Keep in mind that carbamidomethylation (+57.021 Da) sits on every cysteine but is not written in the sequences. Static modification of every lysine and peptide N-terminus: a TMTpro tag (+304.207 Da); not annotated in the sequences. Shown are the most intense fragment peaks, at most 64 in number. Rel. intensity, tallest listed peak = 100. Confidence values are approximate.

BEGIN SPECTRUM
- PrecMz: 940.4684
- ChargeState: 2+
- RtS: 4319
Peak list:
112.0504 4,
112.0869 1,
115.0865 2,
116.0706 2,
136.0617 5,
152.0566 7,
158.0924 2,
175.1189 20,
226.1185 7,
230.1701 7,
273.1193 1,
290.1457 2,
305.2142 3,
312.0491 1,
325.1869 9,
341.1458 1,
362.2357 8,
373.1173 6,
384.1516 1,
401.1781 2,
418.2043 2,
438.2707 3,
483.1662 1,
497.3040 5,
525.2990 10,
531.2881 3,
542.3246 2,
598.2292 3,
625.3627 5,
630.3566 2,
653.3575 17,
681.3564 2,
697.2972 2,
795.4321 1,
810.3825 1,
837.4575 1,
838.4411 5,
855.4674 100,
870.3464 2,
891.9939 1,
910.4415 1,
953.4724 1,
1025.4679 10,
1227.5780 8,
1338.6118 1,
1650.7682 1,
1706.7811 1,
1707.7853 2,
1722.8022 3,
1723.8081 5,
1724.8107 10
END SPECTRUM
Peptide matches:
- GYQPCDPQVIQDR, probability 0.99
PTMs: only the fixed ones | Elemental formula: C74[13C]7H127N21[15N]2O26S | Mass error: +0.2 ppm | Protein match: Spectrin beta chain, erythrocytic (SPTB, P11277) | Location: 599-611 | Organism: Homo sapiens | Measured neutral mass: 1878.922 Da | Order taken from the database: P4-C5, P7-Q8
Annotated peaks: 112.0869 (immonium R-NH3), 158.0924 (y(1)-NH3), 175.1189 (y(1)), 226.1185 (QP internal), 273.1193 (y(2)-NH3), 290.1457 (y(2)), 305.2142 (intact tag), 325.1869 (PQV internal), 341.1458 (DPQ internal), 362.2357 (b(1)), 373.1173 (PCD internal), 401.1781 (y(3)-NH3), 418.2043 (y(3)), 438.2707 (PQVI internal), 497.3040 (a(2)), 525.2990 (b(2)), 531.2881 (y(4)), 598.2292 (PCDPQ internal), 625.3627 (a(3)), 630.3566 (y(5)), 653.3575 (b(3)), 681.3564 (PQVIQD internal), 697.2972 (PCDPQV internal), 837.4575 (y(7)-H2O), 838.4411 (y(7)-NH3), 855.4674 (y(7)), 910.4415 (b(5)), 953.4724 (y(8)-NH3), 1025.4679 (b(6)), 1227.5780 (y(10)), 1338.6118 (y(11)-NH3)

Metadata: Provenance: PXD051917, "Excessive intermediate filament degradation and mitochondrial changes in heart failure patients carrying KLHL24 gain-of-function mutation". Source organism: Homo sapiens. Proteins were cut into peptides with trypsin. Spectra were acquired by HCD fragmentation; the instrument was Orbitrap Exploris 480.